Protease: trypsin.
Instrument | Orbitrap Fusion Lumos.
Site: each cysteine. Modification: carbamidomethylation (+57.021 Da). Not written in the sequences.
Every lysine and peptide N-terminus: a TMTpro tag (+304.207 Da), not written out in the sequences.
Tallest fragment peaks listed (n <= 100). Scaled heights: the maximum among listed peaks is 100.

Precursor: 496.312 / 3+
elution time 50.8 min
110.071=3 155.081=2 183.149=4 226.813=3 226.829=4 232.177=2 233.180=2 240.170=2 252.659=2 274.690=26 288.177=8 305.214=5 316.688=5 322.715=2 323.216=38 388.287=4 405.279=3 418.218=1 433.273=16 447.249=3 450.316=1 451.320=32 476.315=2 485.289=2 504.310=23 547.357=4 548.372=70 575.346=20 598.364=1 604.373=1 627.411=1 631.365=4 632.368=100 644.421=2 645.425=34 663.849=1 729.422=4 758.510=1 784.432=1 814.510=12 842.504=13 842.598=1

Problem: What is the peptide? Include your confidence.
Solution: QAAGPLPPK
Confidence in the match: 99%

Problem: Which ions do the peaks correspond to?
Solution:
- int. GP, 155.081
- y_2^2, 274.690
- intact tag, 305.214
- y_3^2, 323.216
- a_1, 405.279
- b_1, 433.273
- y_1, 451.320
- a_2, 476.315
- b_2, 504.310
- a_3, 547.357
- y_2, 548.372
- b_3, 575.346
- a_4, 604.373
- y_3-18, 627.411
- b_4, 632.368
- y_3, 645.425
- b_5, 729.422
- y_4, 758.510
- a_6, 814.510
- b_6, 842.504

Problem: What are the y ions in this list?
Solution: y1, y2, y3 and y4.

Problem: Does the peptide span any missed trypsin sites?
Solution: None were missed.

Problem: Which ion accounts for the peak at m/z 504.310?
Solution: m/z 504.310 corresponds to b_2, i.e. the first 2 residues (QA), charge 1+.

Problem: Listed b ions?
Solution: b1, b2, b3, b4, b5 and b6.